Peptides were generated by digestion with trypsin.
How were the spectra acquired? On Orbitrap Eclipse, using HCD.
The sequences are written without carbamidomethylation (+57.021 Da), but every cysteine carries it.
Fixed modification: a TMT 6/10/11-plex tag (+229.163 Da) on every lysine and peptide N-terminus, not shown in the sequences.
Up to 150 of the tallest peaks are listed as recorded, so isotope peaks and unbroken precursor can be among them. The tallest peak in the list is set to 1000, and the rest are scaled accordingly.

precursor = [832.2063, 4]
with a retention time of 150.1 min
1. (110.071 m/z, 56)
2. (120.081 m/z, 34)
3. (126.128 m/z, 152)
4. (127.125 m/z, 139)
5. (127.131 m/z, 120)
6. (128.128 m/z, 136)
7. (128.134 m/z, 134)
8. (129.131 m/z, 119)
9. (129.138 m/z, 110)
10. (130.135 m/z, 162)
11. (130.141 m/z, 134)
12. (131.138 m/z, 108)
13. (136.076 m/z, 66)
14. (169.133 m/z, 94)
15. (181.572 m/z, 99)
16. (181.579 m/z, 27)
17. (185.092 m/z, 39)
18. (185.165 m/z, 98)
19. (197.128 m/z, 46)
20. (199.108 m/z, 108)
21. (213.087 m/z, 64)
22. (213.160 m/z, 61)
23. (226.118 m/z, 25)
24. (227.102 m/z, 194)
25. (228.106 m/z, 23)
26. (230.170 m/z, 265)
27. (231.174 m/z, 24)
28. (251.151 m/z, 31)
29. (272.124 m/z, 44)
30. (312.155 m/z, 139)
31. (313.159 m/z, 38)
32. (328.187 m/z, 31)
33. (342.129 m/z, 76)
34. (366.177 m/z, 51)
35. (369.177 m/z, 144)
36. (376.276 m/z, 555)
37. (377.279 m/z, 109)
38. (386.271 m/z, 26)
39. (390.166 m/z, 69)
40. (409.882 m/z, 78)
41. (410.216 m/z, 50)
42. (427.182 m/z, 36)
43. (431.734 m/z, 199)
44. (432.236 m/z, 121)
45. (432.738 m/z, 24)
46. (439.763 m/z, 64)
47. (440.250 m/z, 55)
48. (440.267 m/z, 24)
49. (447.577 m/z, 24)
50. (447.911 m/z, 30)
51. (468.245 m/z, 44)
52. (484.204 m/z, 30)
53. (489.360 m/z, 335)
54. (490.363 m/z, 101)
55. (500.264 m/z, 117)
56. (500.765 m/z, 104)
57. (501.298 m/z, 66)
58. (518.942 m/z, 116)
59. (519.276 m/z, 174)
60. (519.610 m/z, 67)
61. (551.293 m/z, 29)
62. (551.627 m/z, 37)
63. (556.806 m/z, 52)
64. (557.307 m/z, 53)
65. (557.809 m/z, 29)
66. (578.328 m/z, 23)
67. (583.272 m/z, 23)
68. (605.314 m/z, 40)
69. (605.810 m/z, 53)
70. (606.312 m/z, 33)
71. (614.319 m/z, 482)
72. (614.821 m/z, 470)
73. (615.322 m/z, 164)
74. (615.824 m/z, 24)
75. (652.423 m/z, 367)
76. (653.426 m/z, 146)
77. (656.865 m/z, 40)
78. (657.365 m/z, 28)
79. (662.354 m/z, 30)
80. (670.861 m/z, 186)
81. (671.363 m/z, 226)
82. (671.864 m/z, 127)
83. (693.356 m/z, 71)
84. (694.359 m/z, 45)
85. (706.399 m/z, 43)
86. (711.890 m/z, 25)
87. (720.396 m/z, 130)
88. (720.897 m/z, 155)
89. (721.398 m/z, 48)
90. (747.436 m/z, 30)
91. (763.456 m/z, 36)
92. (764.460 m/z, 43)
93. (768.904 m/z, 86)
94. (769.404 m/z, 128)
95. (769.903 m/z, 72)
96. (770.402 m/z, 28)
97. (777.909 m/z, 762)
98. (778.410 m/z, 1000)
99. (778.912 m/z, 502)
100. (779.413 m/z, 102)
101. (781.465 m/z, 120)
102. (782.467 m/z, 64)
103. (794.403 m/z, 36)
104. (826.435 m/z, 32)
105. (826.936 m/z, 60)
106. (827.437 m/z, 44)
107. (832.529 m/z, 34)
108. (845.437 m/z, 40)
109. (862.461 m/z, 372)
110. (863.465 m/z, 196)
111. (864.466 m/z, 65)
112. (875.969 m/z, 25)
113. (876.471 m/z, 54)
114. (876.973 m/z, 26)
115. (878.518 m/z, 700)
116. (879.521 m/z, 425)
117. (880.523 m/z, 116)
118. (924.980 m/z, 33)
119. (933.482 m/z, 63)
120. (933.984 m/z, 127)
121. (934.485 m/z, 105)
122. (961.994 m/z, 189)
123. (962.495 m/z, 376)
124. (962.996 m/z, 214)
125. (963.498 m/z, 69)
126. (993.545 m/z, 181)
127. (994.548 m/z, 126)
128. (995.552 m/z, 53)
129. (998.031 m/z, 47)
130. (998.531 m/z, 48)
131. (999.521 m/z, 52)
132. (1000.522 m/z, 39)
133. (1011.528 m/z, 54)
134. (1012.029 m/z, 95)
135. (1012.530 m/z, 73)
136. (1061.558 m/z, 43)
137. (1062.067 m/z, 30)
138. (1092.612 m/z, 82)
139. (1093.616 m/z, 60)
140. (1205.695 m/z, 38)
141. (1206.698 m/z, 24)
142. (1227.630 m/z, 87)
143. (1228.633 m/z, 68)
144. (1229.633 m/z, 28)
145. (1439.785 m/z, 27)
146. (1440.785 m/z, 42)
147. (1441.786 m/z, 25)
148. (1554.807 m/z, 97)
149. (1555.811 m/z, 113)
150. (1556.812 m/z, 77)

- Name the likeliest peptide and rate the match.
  {"RDFVDHIDLVDPVDGVVLVDPEYLK": 0.99}

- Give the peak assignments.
  - imm(H), 110.071
- imm(F), 120.081
- reporter ion, 126.128
- reporter ion, 127.125
- reporter ion, 127.131
- reporter ion, 128.128
- reporter ion, 128.134
- reporter ion, 129.131
- reporter ion, 129.138
- reporter ion, 130.135
- reporter ion, 130.141
- reporter ion, 131.138
- imm(Y), 136.076
- internal PV-CO, 169.133
- internal DP-CO, 185.092
- internal LV-CO, 185.165
- internal PV, 197.128
- internal PE-CO, 199.108
- internal DP, 213.087
- internal LV, 213.160
- internal PE, 227.102
- internal PE 13C, 228.106
- intact tag, 230.170
- intact tag 13C, 231.174
- b2^2+, 251.151
- internal VDG, 272.124
- internal VDP, 312.155
- internal VDP 13C, 313.159
- internal DLV, 328.187
- internal DPE, 342.129
- internal DHI, 366.177
- internal PVDG, 369.177
- y1, 376.276
- y1 13C, 377.279
- b1, 386.271
- internal PEY, 390.166
- b8^3+, 409.882
- b8^3+ 13C, 410.216
- internal DPVD, 427.182
- b5^2+, 431.734
- b5^2+ 13C, 432.236
- b5^2+ 13C2, 432.738
- y5^2+, 439.763
- y5^2+ 13C, 440.267
- b9^3+, 447.577
- b9^3+ 13C, 447.911
- internal PVDGV, 468.245
- y2, 489.360
- y2 13C, 490.363
- b6^2+, 500.264
- b6^2+ 13C, 500.765
- b2, 501.298
- b11^3+, 518.942
- b11^3+ 13C, 519.276
- b11^3+ 13C2, 519.610
- b12^3+, 551.293
- b12^3+ 13C, 551.627
- b7^2+, 556.806
- b7^2+ 13C, 557.307
- b7^2+ 13C2, 557.809
- b8-H2O^2+, 605.314
- b8-NH3^2+, 605.810
- b8-NH3^2+ 13C, 606.312
- b8^2+, 614.319
- b8^2+ 13C, 614.821
- b8^2+ 13C2, 615.322
- b8^2+ 13C3, 615.824
- y3, 652.423
- y3 13C, 653.426
- b9-NH3^2+, 662.354
- b9^2+, 670.861
- b9^2+ 13C, 671.363
- b9^2+ 13C2, 671.864
- b10^2+, 720.396
- b10^2+ 13C, 720.897
- b10^2+ 13C2, 721.398
- b4, 747.436
- y4-H2O, 763.456
- b11-H2O^2+, 768.904
- b11-H2O^2+ 13C, 769.404
- b11-H2O^2+ 13C2, 769.903
- b11-H2O^2+ 13C3, 770.402
- b11^2+, 777.909
- b11^2+ 13C, 778.410
- b11^2+ 13C2, 778.912
- b11^2+ 13C3, 779.413
- y4, 781.465
- y4 13C, 782.467
- b12^2+, 826.435
- b12^2+ 13C, 826.936
- b12^2+ 13C2, 827.437
- b5-NH3, 845.437
- b5, 862.461
- b5 13C, 863.465
- b5 13C2, 864.466
- b13^2+, 875.969
- y5, 878.518
- y5 13C, 879.521
- y5 13C2, 880.523
- b14^2+, 933.482
- b14^2+ 13C, 933.984
- b14^2+ 13C2, 934.485
- b15^2+, 961.994
- b15^2+ 13C, 962.495
- b15^2+ 13C2, 962.996
- b15^2+ 13C3, 963.498
- y6, 993.545
- y6 13C, 994.548
- y6 13C2, 995.552
- b6, 999.521
- b6 13C, 1000.522
- b16^2+, 1011.528
- b16^2+ 13C, 1012.029
- b16^2+ 13C2, 1012.530
- y7, 1092.612
- y7 13C, 1093.616
- y8, 1205.695
- y8 13C, 1206.698
- b8, 1227.630
- b8 13C, 1228.633
- b8 13C2, 1229.633
- b10, 1439.785
- b10 13C, 1440.785
- b10 13C2, 1441.786
- b11, 1554.807
- b11 13C, 1555.811
- b11 13C2, 1556.812

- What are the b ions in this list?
  b1, b2, b4, b5, b6, b7, b8, b9, b10, b11, b12, b13, b14, b15 and b16.